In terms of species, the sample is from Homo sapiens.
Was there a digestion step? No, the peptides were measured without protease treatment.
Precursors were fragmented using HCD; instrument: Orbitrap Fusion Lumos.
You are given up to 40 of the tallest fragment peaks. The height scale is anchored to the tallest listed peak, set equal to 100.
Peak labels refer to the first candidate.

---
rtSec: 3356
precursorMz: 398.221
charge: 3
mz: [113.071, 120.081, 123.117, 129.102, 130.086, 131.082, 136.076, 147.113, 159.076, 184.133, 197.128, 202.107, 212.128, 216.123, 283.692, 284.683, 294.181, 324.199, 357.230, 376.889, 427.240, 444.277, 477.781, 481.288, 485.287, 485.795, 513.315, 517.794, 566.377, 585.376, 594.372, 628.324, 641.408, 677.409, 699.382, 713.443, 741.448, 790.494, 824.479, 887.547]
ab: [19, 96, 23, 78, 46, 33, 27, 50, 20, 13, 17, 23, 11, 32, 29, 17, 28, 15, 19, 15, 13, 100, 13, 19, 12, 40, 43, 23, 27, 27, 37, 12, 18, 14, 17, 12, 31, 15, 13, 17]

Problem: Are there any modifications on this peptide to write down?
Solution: Yes, oxidation on M3.

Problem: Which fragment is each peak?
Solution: 444.277 [y7^2+]; 120.081 [immonium F]; 129.102 [y1-H2O]; 147.113 [y1]; 130.086 [y1-NH3]; 485.795 [y8-CH4SO^2+]; 594.372 [int. PLRNI]; 131.082 [a2]; 294.181 [y2]; 517.794 [y8^2+]; 159.076 [b2]; 481.288 [int. PLRN]; 887.547 [y7]; 790.494 [y6]; 376.889 [precursor-CH4SO^3+]; 677.409 [y5]

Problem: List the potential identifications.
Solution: GTM(+15.99)PLRNIFK (secure)

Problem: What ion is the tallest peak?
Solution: Ion: y7^2+. m/z: 444.277. Corresponds to the last 7 residues (PLRNIFK), charge 2+.

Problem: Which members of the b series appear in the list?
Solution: b2.

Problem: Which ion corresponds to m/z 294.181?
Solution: The ion y2 gives the peak at m/z 294.181; it corresponds to the last 2 residues (FK), charge 1+.

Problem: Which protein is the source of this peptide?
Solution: Very-long-chain enoyl-CoA reductase (TECR, Q9NZ01), residues 154 to 163.